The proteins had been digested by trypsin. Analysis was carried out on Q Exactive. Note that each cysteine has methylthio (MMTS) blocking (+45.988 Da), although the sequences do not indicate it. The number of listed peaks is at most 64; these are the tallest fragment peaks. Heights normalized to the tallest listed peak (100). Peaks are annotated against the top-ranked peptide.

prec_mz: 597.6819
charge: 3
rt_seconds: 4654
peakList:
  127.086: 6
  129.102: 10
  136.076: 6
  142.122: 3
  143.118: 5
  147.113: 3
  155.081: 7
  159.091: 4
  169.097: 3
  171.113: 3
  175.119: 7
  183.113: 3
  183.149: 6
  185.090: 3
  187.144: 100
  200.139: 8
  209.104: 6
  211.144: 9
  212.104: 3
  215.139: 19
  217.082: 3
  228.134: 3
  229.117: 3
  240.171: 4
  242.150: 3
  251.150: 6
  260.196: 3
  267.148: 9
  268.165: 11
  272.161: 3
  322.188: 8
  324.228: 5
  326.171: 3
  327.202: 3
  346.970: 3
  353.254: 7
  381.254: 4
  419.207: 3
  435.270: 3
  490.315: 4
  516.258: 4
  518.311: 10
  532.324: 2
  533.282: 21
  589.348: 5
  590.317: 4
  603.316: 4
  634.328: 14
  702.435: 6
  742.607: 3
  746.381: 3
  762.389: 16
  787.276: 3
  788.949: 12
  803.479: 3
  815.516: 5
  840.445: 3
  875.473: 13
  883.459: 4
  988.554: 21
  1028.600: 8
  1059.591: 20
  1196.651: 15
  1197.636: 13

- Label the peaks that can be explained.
  y1 +R	175.12
y2 +F	322.19
y4 +PN	533.28
y4++	267.15
y5 +T	634.33
y6 +Q	762.39
y7 +L	875.47
y8 +L	988.55
y9 +A	1059.59
y10 +H	1196.65
y14++	788.95
b2 +TL	215.14
b3 +G	272.16
b8	803.48
y3-NH3	419.21
y4-NH3	516.26
y10-NH3++	590.32
a2	187.14
int GP-CO	127.09
int LG-CO	143.12
int GP	155.08
int LG	171.11
int PL-CO	183.15
int HA	209.10
int PL	211.14
int PN	212.10
int LQ	242.15
int LH	251.15
int LGP	268.17
int PLL	324.23
int LLHA	435.27
int PLLHA	532.32

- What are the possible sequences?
  TLGPLLHALLQTPNFR - 99%

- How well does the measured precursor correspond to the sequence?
  The expected m/z is 597.6807, making the error +2.0 ppm.

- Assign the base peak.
  The peak at m/z 187.144 belongs to a2, i.e. the first 2 residues (TL), charge 1+, minus CO.

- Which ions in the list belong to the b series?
  b2, b3 and b8.